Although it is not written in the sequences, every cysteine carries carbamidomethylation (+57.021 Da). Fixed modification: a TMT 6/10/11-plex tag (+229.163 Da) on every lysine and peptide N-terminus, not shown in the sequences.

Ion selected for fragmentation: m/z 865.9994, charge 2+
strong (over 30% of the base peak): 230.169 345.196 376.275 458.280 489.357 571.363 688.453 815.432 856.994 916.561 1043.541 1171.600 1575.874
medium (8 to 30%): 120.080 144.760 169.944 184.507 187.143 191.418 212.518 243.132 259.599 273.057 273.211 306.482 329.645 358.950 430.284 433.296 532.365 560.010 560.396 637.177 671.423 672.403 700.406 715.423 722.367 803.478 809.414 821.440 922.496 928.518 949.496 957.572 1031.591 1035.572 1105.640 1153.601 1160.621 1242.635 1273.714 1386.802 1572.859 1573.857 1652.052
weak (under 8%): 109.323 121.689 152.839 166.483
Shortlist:
#1 DILEDLDQALK [near certain, 99%]
Calculated monoisotopic mass: 1729.9868 Da
Mass error: -1.5 ppm
Share of listed intensity explained: 68%
Backbone bonds with an ion: 10 of 10
Species: Felis catus
Precursor neutral mass: 1729.984 Da
Fragment matches: cleaved tag = 230.169; internal LE = 243.132; b1+ = 345.196; y1+ = 376.275; a2+ = 430.284; b2+ = 458.280; y2+ = 489.357; y3+ = 560.396; b3+ = 571.363; y4-NH3+ = 671.423; y4+ = 688.453; b4+ = 700.406; y5+ = 803.478; b5+ = 815.432; precursor-H2O++ = 856.994; y6+ = 916.561; b6+ = 928.518; y7+ = 1031.591; b7+ = 1043.541; y8+ = 1160.621; b8+ = 1171.600; b9+ = 1242.635; y9+ = 1273.714; y10+ = 1386.802

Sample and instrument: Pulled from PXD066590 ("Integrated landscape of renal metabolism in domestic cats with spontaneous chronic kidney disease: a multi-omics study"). The sample derives from Felis catus. Proteolysis: trypsin. Recorded on Orbitrap Fusion Lumos.